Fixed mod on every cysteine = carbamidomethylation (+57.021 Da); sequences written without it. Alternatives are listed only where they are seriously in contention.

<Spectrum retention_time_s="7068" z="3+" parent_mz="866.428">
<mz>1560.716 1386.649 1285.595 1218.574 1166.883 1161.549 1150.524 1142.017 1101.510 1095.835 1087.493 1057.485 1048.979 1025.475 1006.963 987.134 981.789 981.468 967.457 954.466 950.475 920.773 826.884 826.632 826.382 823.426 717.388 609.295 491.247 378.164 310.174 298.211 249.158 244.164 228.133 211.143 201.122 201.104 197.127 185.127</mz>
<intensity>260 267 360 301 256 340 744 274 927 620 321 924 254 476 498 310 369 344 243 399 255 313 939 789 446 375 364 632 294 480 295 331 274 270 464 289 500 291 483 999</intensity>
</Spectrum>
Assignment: IAIWTSNCQNRDAIMTIGQNYK, 90%
Elemental formula: C111H177N33O35S2
Calculated mass: 2596.2526 Da
Share of listed intensity explained: 33%
Cleavages seen: 8 of 21
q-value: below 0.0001
From protein: Eukaryotic translation initiation factor 4E family member 1c (eif4e1c, A0A671YPX2)
Position in protein: 156-177
Precursor neutral mass: 2596.262 Da
Matched peaks:
  185.127 b2
  298.211 b3
  310.174 y2
  609.295 y5
  823.426 y7
  954.466 y8
  1006.963 y17(2+)
  1048.979 y18-NH3(2+)
  1057.485 y18(2+)
  1142.017 y19-NH3(2+)
  1150.524 y19(2+)

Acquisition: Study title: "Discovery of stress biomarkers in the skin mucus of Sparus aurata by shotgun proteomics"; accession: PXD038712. The sample was obtained from Sparus aurata. Sample details: material: skin mucus; treatment: hypoxia. Enzymatic digestion was performed using trypsin. Instrument = Q Exactive.